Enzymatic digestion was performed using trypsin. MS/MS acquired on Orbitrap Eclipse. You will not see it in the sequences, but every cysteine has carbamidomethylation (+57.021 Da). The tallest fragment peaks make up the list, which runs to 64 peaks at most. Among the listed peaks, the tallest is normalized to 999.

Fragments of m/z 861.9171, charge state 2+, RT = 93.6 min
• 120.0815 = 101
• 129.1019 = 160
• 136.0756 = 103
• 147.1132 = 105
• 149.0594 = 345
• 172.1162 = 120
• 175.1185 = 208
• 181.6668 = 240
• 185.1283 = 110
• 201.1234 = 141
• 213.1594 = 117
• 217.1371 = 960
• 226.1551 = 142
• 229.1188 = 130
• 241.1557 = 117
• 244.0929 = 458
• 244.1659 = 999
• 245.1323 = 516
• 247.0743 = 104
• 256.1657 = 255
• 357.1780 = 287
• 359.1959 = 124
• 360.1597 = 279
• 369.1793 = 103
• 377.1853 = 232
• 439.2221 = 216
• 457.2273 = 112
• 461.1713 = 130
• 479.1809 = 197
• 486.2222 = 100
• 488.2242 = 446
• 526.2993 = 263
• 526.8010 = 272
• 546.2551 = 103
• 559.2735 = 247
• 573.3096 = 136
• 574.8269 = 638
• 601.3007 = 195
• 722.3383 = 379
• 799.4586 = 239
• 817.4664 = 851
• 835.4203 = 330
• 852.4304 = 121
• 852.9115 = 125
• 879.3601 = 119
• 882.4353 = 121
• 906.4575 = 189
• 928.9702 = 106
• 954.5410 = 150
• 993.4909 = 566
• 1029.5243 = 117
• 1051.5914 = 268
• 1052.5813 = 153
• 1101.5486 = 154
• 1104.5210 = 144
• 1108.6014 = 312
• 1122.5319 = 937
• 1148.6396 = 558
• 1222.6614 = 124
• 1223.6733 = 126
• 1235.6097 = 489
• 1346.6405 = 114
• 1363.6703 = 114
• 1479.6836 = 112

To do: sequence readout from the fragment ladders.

In neutral form, the 2+ precursor at m/z 861.9171 has a mass of 1721.820 Da.

The y-ion series, read from the C-terminus, with a start of 19.018 (water plus a proton):
y1 147.1132: +128.0954 = K
y2 244.1659: +97.0527 = P
y3 359.1959: +115.0300 = D
y5 559.2735: +200.0776 = a gap consistent with A + E
y6 722.3383: +163.0648 = Y
y7 835.4203: +113.0820 = L/I
y8 906.4575: +71.0372 = A
y9 993.4909: +87.0334 = S
y10 1122.5319: +129.0410 = E
y12 1363.6703: +241.1384 = a gap consistent with L/I + Q
Delta (MH+ - last y): 359.16 = an unassigned stretch

From a start of one proton (1.007), the b ions read from the N-terminal end:
b2 245.1323: +244.1250 = a gap consistent with F + P, or L/I + M
b3 360.1597: +115.0274 = D
b4 488.2242: +128.0645 = Q
b5 601.3007: +113.0765 = L/I
b(n) 1235.6097: +634.3090 = an unassigned stretch
b(n) 1479.6836: +244.0739 = a gap consistent with D + E, or M(+15.99) + P
The gap from the last b ion to the whole peptide (MH+, less water) is 225.13, which corresponds to a gap consistent with K + P

Across the two ladders, b 1235.6097 to the complement of y 559.2735: 71.05 = A
Across the two ladders, b 1235.6097 to the complement of y 359.1959: 129.03 = E

These steps get as far as <gap 244.1250>DQLESALYAEDPK, leaving the gaps open. Leu and Ile weigh the same, so both are written L.

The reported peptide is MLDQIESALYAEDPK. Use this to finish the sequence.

Gap 244.1250 -> ML (244.125)
Peptide mass: 1721.818 Da (calculated).

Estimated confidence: 0.99
Peaks accounted for: y1-H2O 129.1019, Imm-Y 136.0756, y1 147.1132, internal AL 185.1283, internal LD-CO 201.1234, a2 217.1371, y2-H2O 226.1551, internal LD 229.1188, internal DQ 244.0929, y2 244.1659, b2 245.1323, internal LDQ 357.1780, y3 359.1959, b3 360.1597, internal YAED 479.1809, internal DQIE 486.2222, b4 488.2242, y5 559.2735, a5 573.3096, b5 601.3007, y6 722.3383, y7 835.4203, parent-H2O(2+) 852.9115, y8 906.4575, y9 993.4909, y10-H2O 1104.5210, y10 1122.5319, b11 1235.6097, b12-H2O 1346.6405, y12 1363.6703, b13 1479.6836